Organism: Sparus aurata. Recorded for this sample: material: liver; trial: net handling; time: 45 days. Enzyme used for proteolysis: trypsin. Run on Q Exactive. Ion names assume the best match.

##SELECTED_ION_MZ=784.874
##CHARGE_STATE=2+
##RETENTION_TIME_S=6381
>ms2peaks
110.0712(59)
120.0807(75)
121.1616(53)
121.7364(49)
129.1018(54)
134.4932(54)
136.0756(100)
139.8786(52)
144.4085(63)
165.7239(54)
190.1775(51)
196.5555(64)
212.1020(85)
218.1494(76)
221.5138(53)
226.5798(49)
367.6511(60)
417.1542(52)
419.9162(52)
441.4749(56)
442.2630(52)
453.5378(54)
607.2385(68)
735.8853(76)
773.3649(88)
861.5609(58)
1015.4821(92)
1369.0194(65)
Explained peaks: 120.0807 imm(F) | 129.1018 y1-H2O | 136.0756 imm(Y) | 212.1020 b2 | 218.1494 y2 | 773.3649 y6 | 1015.4821 y8
Peptide matches:
  NPDQVELYNFMAK, probability 90%
Modified residues: none | Molecular formula: C70H105N17O22S | Calculated mass: 1567.7341 Da | Bond coverage: 4 of 12 | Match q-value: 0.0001 | Protein match: Methionine--tRNA ligase, cytoplasmic (MARS1, A0A671Y775) | Protein positions: 544-556 | Protein's organism: Sparus aurata | Residues whose order the peaks leave open: N1-P2, D3-V5, E6-L7, Y8-M11, A12-K13